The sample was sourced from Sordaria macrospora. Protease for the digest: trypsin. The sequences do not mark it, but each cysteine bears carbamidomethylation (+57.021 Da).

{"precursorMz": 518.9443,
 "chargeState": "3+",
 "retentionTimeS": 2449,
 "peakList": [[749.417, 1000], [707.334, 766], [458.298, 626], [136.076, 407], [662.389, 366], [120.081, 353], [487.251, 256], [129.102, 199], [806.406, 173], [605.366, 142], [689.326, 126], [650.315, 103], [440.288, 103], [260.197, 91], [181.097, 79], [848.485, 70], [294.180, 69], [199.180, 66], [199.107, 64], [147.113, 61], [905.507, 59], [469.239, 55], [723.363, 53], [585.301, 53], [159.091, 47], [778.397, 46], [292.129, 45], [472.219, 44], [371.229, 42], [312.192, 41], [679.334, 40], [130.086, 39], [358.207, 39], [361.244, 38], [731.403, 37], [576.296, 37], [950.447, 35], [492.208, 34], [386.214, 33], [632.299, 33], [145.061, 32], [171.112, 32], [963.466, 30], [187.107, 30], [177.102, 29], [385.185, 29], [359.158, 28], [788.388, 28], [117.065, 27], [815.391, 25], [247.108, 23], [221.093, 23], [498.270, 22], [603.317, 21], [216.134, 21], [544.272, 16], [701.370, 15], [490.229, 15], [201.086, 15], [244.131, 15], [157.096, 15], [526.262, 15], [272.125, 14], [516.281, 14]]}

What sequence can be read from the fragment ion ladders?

Taking the precursor at m/z 518.9443 with its charge of 3+, we get a neutral mass of 1553.811 Da.

Starting from water plus a proton (19.018), the y series reads from the C-terminus:
y1 147.113: +128.095 = K
y2 260.197: +113.084 = L/I
y3 361.244: +101.047 = T
y4 458.298: +97.054 = P
y5 605.366: +147.068 = F
y6 662.389: +57.023 = G
y7 749.417: +87.028 = S
y8 848.485: +99.068 = V
y9 905.507: +57.022 = G
What is left from the last y ion to MH+: 649.31 = residues left unassigned

With a proton (1.007) as the starting point, the b ladder from the N-terminus reads:
b2 216.134: +215.127 = perhaps K + S (order unknown)
b4 358.207: +142.073 = possibly A + A
b5 487.251: +129.044 = E
b6 650.315: +163.064 = Y
b7 707.334: +57.019 = G
b8 806.406: +99.072 = V
b10 950.447: +144.041 = perhaps G + S (order unknown)

Putting the steps together: [215.127 Da][142.073 Da]EYGVSGFPTLK. This is not a full sequence. L stands for leucine or isoleucine, which have the same mass.

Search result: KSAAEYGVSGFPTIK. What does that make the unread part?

215.127 = KS (calculated 215.127)
142.073 = AA (calculated 142.074)
The whole peptide comes to 1553.809 Da, against 1553.811 measured.

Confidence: 0.99
Matched peaks: int(SG-CO) (117.07); F immonium (120.08); y1-H2O (129.10); y1-NH3 (130.09); Y immonium (136.08); int(SG) (145.06); y1 (147.11); int(GV) (157.10); int(VS) (187.11); b2-NH3 (199.11); int(AE) (201.09); b2 (216.13); int(YG) (221.09); b5(2+) (244.13); y2 (260.20); int(AAE) (272.13); int(SGF) (292.13); y5-H2O(2+) (294.18); int(PTI) (312.19); b4 (358.21); int(SAAE) (359.16); y3 (361.24); y4-H2O (440.29); y4 (458.30); b5-H2O (469.24); b5 (487.25); y5 (605.37); b6-H2O (632.30); b6 (650.32); y6 (662.39); b7-H2O (689.33); b7 (707.33); y7-H2O (731.40); y7 (749.42); b8-H2O (788.39); b8 (806.41); y8 (848.49); y9 (905.51); b10 (950.45)